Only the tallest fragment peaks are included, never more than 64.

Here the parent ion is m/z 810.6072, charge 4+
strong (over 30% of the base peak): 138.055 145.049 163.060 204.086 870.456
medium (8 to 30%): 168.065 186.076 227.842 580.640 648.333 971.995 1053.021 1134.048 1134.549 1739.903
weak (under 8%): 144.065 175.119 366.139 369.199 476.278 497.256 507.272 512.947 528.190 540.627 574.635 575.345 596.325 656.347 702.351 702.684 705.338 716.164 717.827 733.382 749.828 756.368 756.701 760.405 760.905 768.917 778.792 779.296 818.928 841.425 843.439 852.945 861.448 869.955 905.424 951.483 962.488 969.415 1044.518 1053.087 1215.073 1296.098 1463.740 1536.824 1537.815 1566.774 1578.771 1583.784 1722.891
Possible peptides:
- [+304.2071]-GN[+1702.5813]VTQHVQGHR (confidence 0.90)
Formula: C122[13C]7H212N24[15N]2O69
Calculated monoisotopic mass: 3238.4055 Da
Share of listed intensity explained: 73%
Cleavages seen: 8 of 10
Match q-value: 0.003
Protein's organism: Homo sapiens
Precursor neutral mass: 3238.400 Da
Peaks accounted for: 138.055 [HexNAc fragment oxonium]; 144.065 [HexNAc fragment oxonium]; 168.065 [HexNAc-2H2O oxonium]; 175.119 [y(1)]; 186.076 [HexNAc-H2O oxonium]; 204.086 [HexNAc oxonium]; 366.139 [HexHexNAc oxonium]; 369.199 [y(3)]; 476.278 [b(2)]; 497.256 [y(4)]; 512.947 [Y0^3+]; 528.190 [Hex2HexNAc oxonium]; 575.345 [b(3)]; 580.640 [Y1^3+]; 596.325 [y(5)]; 648.333 [Y2^3+]; 702.351 [Y3^3+]; 702.684 [Y3^3+ iso1]; 733.382 [y(6)]; 756.368 [Y4^3+]; 756.701 [Y4^3+ iso1]; 768.917 [Y0^2+]; 861.448 [y(7)]; 870.456 [Y1^2+]; 962.488 [y(8)]; 971.995 [Y2^2+]; 1053.021 [Y3^2+]; 1134.048 [Y4^2+]; 1134.549 [Y4^2+ iso1]; 1215.073 [Y5^2+]; 1536.824 [Y0]; 1537.815 [Y0 iso1]; 1739.903 [Y1]

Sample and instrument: The sample analysed here came from Homo sapiens. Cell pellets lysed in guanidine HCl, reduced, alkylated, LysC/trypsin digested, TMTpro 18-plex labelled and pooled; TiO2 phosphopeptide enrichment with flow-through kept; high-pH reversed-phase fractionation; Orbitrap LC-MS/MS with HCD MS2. Sample conditions: method: TMTpro 18-plex, Orbitrap HCD MS2. The peptides result from digestion with trypsin. MS/MS fragmentation: HCD.